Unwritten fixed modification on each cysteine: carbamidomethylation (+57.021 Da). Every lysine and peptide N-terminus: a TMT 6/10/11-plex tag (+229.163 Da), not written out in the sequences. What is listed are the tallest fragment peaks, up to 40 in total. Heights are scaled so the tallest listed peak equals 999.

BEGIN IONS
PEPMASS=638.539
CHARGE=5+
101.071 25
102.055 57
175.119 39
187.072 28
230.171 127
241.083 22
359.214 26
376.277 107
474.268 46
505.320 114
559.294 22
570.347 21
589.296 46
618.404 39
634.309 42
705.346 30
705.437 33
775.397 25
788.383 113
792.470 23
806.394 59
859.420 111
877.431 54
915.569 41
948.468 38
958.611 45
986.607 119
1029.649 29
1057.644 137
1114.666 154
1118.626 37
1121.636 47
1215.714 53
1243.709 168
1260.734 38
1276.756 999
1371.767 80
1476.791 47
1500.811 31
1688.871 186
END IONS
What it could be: {"SKGPSAAGEQEPDKESGASVDEVAR": 0.99}
PTMs: only the fixed ones | Chemical formula: C125[13C]12H225N34[15N]3O49 | Explained intensity: 43% | Bond coverage: 12 of 24 | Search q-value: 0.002 | Protein: Methionine aminopeptidase 2 (METAP2, P50579) | Protein positions: 45-69
Explained peaks: {"immonium Q": 101.071, "immonium E": 102.055, "y1": 175.119, "cleaved tag": 230.171, "y4": 474.268, "int(PDK)": 570.347, "y5": 589.296, "y7": 775.397, "b5": 915.569, "a6": 958.611, "b6": 986.607, "a7": 1029.649, "b7": 1057.644, "b8": 1114.666, "a9": 1215.714, "b9": 1243.709, "b10": 1371.767, "y12": 1476.791, "b11": 1500.811, "y14": 1688.871}

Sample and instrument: The specimen is from Homo sapiens. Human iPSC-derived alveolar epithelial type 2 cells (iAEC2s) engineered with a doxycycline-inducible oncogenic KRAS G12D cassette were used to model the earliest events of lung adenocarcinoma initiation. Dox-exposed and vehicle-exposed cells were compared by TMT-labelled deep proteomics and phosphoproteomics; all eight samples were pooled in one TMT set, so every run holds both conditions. Experimental condition: strain: iPSC line with NKX2-1 GFP and SFTPC tdTomato reporters; material: iPSC-derived alveolar epithelial type 2 cells; genotype: doxycycline-inducible KRAS G12D in AAVS1; extract: whole proteome; tmt mix: doxycycline vs vehicle. Protein cleavage by trypsin. The instrument in this experiment was Q Exactive HF-X. The peak lists were processed by MaxQuant, which moves fragments of known charge to their 1+ m/z.